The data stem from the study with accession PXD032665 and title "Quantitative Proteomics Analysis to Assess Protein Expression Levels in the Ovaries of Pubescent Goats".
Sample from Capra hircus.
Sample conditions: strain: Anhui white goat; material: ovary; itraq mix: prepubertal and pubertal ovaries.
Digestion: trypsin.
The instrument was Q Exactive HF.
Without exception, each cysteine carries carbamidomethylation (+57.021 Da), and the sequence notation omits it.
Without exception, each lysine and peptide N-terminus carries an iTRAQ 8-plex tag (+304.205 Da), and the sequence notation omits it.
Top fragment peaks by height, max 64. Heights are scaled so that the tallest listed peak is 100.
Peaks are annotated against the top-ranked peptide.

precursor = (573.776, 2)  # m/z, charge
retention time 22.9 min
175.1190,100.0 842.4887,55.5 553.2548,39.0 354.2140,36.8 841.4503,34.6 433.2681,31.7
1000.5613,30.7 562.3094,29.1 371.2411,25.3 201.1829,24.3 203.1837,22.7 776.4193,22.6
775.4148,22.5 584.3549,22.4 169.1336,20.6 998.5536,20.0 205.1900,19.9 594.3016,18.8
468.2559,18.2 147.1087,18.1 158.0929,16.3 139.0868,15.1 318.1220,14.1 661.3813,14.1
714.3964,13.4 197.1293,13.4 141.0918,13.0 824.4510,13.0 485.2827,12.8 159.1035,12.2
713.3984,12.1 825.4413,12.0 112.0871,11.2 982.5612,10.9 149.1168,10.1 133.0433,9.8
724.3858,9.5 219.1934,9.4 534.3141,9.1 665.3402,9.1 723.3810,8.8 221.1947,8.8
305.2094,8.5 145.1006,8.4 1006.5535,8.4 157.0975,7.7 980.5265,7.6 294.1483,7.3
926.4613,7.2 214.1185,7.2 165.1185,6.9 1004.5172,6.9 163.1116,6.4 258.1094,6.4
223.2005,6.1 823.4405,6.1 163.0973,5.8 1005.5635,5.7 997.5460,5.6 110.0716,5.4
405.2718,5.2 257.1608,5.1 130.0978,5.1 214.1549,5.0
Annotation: 175.1190 -> y1+ +R, 553.2548 -> y4+ +AFC, 594.3016 -> b3+ +SSD, 665.3402 -> b4+ +A, 158.0929 -> y1-NH3+, 318.1220 -> y2-NH3+, 112.0871 -> Imm-R-NH3, 133.0433 -> Imm-C(cam)
Top hit: SSDAFCR
Conf.: fairly confident, 95%
Mods: only the fixed ones | Molecular formula: C40[13C]7H75N14[15N]O16S | Theoretical neutral mass: 1145.5442 Da | Bond coverage: 3 of 6 | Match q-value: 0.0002 | Precursor neutral mass: 1145.537 Da | Stretches of unproven order: S1-D3, F5-C6
Looks chimeric with: QEVNPVR (2+, m/z 573.33): 371.2411 -> y3+, 485.2827 -> y4+, 562.3094 -> b2+, 584.3549 -> y5+, 661.3813 -> b3+, 713.3984 -> y6+